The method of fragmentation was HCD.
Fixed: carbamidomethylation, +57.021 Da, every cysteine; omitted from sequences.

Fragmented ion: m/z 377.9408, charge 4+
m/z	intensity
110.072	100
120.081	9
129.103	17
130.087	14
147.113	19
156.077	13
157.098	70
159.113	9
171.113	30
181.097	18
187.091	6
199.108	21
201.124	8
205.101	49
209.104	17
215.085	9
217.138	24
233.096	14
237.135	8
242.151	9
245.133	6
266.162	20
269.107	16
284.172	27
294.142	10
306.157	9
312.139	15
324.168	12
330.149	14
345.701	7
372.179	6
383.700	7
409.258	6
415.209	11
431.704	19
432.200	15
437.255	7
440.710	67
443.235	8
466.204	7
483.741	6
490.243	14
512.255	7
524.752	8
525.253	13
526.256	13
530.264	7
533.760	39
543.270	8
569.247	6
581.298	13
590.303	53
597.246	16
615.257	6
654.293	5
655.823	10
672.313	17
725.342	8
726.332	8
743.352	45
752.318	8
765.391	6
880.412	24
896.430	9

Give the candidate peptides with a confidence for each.
1. PTMLSVHAEQMHK [almost certain, 99%]

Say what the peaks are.
110.072: immonium H, 129.103: y(1)-H2O, 130.087: y(1)-NH3, 147.113: y(1), 171.113: a(2), 181.097: b(2)-H2O, 199.108: b(2), 201.124: internal LS, 205.101: internal TM-CO, 209.104: internal HA, 215.085: internal TM-H2O, 217.138: internal ML-CO, 233.096: internal TM, 237.135: internal VH, 245.133: internal ML, 266.162: y(2)-H2O, 269.107: internal MH, 284.172: y(2), 294.142: y(7)+++, 306.157: internal SVH-H2O, 312.139: b(3)-H2O, 324.168: internal SVH, 330.149: b(3), 372.179: y(6)++, 383.700: b(7)++, 415.209: y(3), 431.704: y(7)-H2O++, 432.200: y(7)-NH3++, 437.255: internal LSVH, 440.710: y(7)++, 443.235: b(4), 466.204: internal HAEQ, 483.741: b(9)++, 490.243: y(8)++, 512.255: b(5)-H2O, 524.752: y(9)-H2O++, 530.264: b(5), 533.760: y(9)++, 543.270: y(4), 581.298: y(10)-H2O++, 590.303: y(10)++, 655.823: y(11)++, 672.313: y(5), 725.342: y(6)-H2O, 726.332: y(6)-NH3, 743.352: y(6), 880.412: y(7)

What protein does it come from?
Mediator of RNA polymerase II transcription subunit 24 (MED24, O75448), residues 226 to 238.

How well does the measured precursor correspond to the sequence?
That is an error of +4.3 ppm, since the calculated m/z is 377.9392.

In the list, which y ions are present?
y1, y2, y3, y4, y5, y6, y7, y8, y9, y10 and y11.